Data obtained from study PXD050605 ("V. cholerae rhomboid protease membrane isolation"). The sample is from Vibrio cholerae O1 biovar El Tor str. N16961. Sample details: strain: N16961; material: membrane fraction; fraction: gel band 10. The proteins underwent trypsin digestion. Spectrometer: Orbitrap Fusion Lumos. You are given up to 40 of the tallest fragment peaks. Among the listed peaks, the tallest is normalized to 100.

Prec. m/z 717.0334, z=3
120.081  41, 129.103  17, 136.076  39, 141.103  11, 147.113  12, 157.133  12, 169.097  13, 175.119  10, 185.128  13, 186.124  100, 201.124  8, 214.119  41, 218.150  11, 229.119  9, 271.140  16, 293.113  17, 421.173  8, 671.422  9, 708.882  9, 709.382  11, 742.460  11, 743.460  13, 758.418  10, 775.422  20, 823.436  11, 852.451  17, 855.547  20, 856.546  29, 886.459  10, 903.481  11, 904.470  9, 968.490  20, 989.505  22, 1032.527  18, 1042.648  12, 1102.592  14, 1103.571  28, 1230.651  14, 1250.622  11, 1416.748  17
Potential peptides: {"NVGAYEVSVQLHSEVFATAK": "almost certain, 99%"}
Molecular formula: C96H149N25O31; Theoretical neutral mass: 2148.0851 Da; Precursor error: -3.1 ppm; Matched intensity: 64%
Ion assignments:
F immonium 120.081
y1-H2O+ 129.103
Y immonium 136.076
y1+ 147.113
a2+ 186.124
y2-NH3+ 201.124
b2+ 214.119
y2+ 218.150
int(EV) 229.119
b3+ 271.140
int(YE) 293.113
int(GAYE) 421.173
y13++ 708.882
y13++ iso1 709.382
y14++ 758.418
y8+ 852.451
y16++ 904.470
y18++ 968.490
y9+ 989.505
y10+ 1102.592
y11+ 1230.651
y13+ 1416.748